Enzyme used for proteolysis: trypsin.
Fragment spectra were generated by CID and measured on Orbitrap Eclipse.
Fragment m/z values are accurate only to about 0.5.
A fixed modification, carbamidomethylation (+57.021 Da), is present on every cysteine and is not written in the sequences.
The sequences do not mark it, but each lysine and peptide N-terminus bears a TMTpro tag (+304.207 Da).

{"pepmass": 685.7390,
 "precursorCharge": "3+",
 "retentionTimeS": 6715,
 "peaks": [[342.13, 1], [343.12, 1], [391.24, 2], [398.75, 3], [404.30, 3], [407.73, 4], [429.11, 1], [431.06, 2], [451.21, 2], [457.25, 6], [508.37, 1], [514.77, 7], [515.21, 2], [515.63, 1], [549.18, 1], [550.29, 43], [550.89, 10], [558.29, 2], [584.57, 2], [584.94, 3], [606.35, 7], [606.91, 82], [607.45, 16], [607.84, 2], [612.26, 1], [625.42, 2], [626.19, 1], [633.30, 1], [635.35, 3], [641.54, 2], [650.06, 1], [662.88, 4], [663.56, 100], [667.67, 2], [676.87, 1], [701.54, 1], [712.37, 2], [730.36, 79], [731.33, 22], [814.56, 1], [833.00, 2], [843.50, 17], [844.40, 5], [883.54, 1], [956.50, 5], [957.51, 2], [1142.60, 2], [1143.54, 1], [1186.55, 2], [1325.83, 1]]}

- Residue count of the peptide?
  16 residues.

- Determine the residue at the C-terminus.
  That is arginine (R).

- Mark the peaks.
  m/z 730.36: y6
m/z 843.50: y7 +L
m/z 956.50: y8 +L
m/z 1142.60: y10 +DA
m/z 404.30: b1 +V
m/z 814.56: b5
m/z 407.73: b5++
m/z 550.29: b8++ +VDA
m/z 606.91: b9++ +L
m/z 1325.83: b10 +L
m/z 663.56: b10++
m/z 833.00: b13++ +PEL
m/z 731.33: y6 iso1
m/z 844.40: y7 iso1
m/z 957.51: y8 iso1
m/z 1143.54: y10 iso1

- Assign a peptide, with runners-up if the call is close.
  VPVTIVDALLPELTDR, probability 0.99

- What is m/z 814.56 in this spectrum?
  Peak at m/z 814.56, assigned b5: the first 5 residues (VPVTI), charge 1+.

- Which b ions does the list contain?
  b1, b5, b8, b9, b10 and b13.

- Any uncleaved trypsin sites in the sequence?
  Missed sites: 0.